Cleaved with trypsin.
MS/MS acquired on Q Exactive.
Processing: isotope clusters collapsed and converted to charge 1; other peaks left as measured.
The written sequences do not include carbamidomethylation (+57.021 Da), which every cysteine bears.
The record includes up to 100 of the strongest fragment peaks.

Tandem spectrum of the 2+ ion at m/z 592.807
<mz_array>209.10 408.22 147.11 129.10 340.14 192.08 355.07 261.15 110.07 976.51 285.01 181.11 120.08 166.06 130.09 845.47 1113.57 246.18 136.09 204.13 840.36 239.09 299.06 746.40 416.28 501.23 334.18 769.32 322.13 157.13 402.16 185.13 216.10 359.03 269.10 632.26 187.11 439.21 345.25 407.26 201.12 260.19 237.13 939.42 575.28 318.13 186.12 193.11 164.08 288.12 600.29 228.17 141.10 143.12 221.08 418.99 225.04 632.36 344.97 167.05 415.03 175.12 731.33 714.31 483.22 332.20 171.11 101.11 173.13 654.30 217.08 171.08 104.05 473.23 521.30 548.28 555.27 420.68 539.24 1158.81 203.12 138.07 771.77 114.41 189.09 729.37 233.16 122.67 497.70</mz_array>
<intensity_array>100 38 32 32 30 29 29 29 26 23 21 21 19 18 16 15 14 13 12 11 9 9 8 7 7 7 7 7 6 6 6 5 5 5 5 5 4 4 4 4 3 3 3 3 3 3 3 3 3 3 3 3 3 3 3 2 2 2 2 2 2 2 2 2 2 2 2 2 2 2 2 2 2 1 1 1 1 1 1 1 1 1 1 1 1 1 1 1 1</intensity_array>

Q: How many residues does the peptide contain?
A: It contains 11 residues.

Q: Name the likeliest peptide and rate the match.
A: AHMVNTDAVVK [0.99]

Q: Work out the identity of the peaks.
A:
- y1, 147.11
- y2, 246.18
- y3, 345.25
- y4, 416.28
- y6, 632.36
- y7, 746.40
- y8, 845.47
- y9, 976.51
- y10, 1113.57
- b2, 209.10
- b3, 340.14
- b4, 439.21
- b6, 654.30
- b7, 769.32
- b8, 840.36
- b8^2, 420.68
- b9, 939.42
- y1-H2O, 129.10
- y1-NH3, 130.09
- y2-H2O, 228.17
- y7-NH3, 729.37
- y10-H2O^2, 548.28
- b3-H2O, 322.13
- a2, 181.11
- internal-AV-CO, 143.12
- internal-AV, 171.11
- internal-TD-CO, 189.09
- internal-NT, 216.10
- internal-TD, 217.08
- internal-HM, 269.10
- internal-TDA, 288.12
- internal-NTDA, 402.16
- imm. K, 101.11
- imm. M, 104.05
- imm. H, 110.07